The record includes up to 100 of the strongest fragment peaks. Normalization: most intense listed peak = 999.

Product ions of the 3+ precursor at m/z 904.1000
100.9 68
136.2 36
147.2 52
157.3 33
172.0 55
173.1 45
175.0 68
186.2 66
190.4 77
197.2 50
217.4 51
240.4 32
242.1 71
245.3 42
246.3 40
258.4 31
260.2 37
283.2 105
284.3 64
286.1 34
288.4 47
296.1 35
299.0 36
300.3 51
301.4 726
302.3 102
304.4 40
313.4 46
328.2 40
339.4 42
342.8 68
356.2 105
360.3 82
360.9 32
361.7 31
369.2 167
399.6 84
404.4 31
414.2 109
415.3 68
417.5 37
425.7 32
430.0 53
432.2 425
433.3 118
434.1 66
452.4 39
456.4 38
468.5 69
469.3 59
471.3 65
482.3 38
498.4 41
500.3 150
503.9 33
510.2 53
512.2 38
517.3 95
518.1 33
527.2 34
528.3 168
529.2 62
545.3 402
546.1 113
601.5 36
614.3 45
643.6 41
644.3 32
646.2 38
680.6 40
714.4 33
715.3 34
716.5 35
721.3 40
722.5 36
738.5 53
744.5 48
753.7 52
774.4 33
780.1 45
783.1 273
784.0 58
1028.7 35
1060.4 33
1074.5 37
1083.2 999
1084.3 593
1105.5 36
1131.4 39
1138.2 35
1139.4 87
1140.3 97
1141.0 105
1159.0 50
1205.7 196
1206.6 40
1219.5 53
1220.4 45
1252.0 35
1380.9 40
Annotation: {"y1": 147.2, "b3-18": 283.2, "b3": 301.4, "y3": 360.3, "b4-18": 414.2, "b4": 432.2, "b4 isotope": 433.3, "a5": 517.3, "b5-18": 527.2, "b5-17": 528.3, "b5-17 isotope": 529.2, "b5": 545.3, "y13^2+": 714.4, "y6": 721.3, "y20^2+": 1083.2, "y21^2+": 1139.4}
Peptide matches:
1. DGQMLPGEDEPLHALVTANTMENVK isolated at M+1 | good
Formula: C114H185N31O41S2
Bonds covered: 7 of 24

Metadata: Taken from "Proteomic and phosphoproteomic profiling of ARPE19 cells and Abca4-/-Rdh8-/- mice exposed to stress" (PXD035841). Organisms in this study: Homo sapiens and Mus musculus. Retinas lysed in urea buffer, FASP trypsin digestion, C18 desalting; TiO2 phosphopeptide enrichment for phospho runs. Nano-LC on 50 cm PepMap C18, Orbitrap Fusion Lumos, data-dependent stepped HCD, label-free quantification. Recorded for this sample: genotype: Abca4-/-Rdh8-/- double knockout; material: retina. Proteins were subjected to digestion with trypsin. The spectra come from Orbitrap Fusion Lumos, and fragmentation was by HCD. Expect fragment mass errors of up to 0.5 m/z.